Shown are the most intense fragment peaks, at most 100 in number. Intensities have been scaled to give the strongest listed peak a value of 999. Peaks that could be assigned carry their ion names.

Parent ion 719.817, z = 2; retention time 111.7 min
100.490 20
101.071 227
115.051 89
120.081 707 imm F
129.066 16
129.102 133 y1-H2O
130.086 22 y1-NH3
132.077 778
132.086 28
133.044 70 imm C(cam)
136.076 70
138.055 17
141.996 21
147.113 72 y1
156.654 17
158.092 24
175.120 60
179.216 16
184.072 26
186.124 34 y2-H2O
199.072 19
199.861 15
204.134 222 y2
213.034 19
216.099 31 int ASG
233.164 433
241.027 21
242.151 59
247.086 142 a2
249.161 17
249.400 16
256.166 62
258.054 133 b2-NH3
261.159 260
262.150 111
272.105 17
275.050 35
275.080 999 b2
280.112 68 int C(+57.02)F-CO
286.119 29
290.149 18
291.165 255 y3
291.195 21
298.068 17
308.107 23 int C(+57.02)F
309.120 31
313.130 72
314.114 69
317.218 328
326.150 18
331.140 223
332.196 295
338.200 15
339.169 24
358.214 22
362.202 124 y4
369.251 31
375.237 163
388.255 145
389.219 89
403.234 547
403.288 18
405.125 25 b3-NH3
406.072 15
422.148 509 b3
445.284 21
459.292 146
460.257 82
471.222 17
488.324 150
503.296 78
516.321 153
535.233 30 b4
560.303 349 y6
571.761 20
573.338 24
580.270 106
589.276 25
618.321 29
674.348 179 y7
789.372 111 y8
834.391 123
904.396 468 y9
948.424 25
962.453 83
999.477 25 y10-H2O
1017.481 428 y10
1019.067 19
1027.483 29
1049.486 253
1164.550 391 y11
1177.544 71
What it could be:
1. NC(+57.02)FIDDNPTASGK, 99%
Formula: C59H91N17O23S; Share of listed intensity explained: 47%; Backbone bonds with an ion: 10 of 12; Precursor neutral mass: 1437.619 Da
Probably mixed in: FLQSQDTDQLSR, charge 2, m/z 719.35; its peaks: y1 175.12, b2 261.16, y2 262.15, y3 375.24, b3 389.22, y4 503.30, y5 618.32, y7 834.39, y8 962.45, y9 1049.49, y10 1177.54

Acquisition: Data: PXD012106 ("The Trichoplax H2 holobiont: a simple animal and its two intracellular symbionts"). Species: Trichoplax sp. H2. Recorded for this sample: material: whole animals. Digestion of the proteins employed trypsin. Measured on Q Exactive (HCD).